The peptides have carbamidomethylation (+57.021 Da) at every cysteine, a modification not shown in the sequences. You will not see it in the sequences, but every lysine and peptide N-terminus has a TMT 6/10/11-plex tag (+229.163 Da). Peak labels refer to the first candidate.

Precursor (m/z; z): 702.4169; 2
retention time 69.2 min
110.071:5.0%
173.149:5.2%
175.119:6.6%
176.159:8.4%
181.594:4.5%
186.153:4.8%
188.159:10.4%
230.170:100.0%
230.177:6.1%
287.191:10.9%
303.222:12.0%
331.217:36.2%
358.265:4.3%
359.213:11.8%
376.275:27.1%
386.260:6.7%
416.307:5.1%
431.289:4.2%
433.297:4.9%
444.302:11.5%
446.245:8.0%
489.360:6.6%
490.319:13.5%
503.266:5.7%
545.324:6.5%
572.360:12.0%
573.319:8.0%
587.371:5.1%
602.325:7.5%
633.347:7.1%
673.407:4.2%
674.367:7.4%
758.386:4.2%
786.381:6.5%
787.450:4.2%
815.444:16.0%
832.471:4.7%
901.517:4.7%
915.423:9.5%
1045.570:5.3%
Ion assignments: y1+ = 376.28, y2+ = 490.32, y5+ = 832.47, b1+ = 331.22, b2+ = 444.30, b3+ = 572.36, b5+ = 815.44, y1-H2O+ = 358.27, a1+ = 303.22, a2+ = 416.31, a5+ = 787.45, cleaved tag = 230.17
ID: TLQENVNK
Estimated confidence: confident, 99%
Error: +0.5 ppm; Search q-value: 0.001

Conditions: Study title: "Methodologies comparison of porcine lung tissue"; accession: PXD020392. The sample analysed here came from Sus scrofa domesticus. Sample details: material: lung tissue; tmt mix: control and hydrogen sulfide inhalation lung samples; fraction: fraction 4. Protease used: trypsin. Spectra were recorded on Orbitrap Fusion Lumos using HCD fragmentation.